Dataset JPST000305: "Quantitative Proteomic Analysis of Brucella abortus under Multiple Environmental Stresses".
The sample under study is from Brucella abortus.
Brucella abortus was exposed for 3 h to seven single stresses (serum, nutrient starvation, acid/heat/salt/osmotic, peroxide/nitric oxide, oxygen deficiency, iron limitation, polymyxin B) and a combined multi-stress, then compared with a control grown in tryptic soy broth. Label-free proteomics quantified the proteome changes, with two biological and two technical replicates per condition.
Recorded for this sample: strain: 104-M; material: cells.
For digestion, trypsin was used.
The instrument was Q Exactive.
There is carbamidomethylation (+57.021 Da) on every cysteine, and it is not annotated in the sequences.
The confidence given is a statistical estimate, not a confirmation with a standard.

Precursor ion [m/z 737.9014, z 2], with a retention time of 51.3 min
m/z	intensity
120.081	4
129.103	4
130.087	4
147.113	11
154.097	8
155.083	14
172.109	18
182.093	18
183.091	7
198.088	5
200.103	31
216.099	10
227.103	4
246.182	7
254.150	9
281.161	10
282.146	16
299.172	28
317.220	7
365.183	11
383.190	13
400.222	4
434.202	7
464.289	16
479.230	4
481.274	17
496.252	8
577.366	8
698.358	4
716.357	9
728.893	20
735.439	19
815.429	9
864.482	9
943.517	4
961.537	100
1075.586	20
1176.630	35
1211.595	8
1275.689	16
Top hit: QAVTNPEGTLFAVK
Probability correct: 99%
Modified residues: none; Formula: C66H107N17O21; Calculated mass: 1473.7827 Da; Precursor error: +3.7 ppm; Intensity explained: 85%; Bonds covered: 11 of 13; Protein match: Chaperone protein DnaK (dnaK, Q57AD7); Residues: 57-70; Protein's organism: Brucella abortus; Neutral mass: 1473.788 Da
What each peak is:
Imm-F 120.081
y1-H2O 129.103
y1-NH3 130.087
y1 147.113
a2 172.109
b2-H2O 182.093
internal TN-H2O 198.088
b2 200.103
internal TN 216.099
internal PE 227.103
y2 246.182
b3-H2O 281.161
b3-NH3 282.146
b3 299.172
y3 317.220
b4-NH3 383.190
b4 400.222
y4 464.289
y9++ 481.274
b5-H2O 496.252
y5 577.366
prec-H2O++ 728.893
y7 735.439
y8 864.482
y9-H2O 943.517
y9 961.537
y10 1075.586
y11 1176.630
b12-H2O 1211.595
y12 1275.689